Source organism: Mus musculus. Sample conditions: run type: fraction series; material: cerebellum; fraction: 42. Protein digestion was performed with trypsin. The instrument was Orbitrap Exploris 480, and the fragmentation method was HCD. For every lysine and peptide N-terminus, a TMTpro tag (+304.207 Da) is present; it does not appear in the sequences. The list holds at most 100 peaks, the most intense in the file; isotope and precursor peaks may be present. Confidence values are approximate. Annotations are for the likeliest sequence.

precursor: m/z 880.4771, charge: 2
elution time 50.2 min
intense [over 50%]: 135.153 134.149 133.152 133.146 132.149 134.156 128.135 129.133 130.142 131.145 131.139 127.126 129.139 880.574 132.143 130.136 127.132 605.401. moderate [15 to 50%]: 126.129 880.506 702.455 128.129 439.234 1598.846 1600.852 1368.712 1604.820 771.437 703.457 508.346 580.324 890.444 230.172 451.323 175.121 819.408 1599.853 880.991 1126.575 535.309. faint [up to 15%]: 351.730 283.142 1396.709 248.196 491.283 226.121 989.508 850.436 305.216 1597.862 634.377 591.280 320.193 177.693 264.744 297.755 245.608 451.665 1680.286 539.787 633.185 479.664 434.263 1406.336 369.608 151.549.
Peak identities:
  126.129 reporter ion
  127.126 reporter ion
  127.132 reporter ion
  128.129 reporter ion
  128.135 reporter ion
  129.133 reporter ion
  129.139 reporter ion
  130.136 reporter ion
  130.142 reporter ion
  131.139 reporter ion
  131.145 reporter ion
  132.143 reporter ion
  132.149 reporter ion
  133.146 reporter ion
  133.152 reporter ion
  134.149 reporter ion
  134.156 reporter ion
  135.153 reporter ion
  175.121 y1
  305.216 intact tag
  434.263 b1
  439.234 y3
  535.309 b2
  634.377 b3
  771.437 b4
  819.408 y7
  890.444 y8
  989.508 y9
  1126.575 y10
Possible peptides:
1) ETVHVAPAPDTYR (99%)
PTMs: only the fixed ones; Chemical formula: C72[13C]7H123N19[15N]2O24; Bond coverage: 8 of 12; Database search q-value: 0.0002; Species: Mus musculus; Measured neutral mass: 1758.940 Da; Order not shown by the fragments: P7-D10, T11-Y12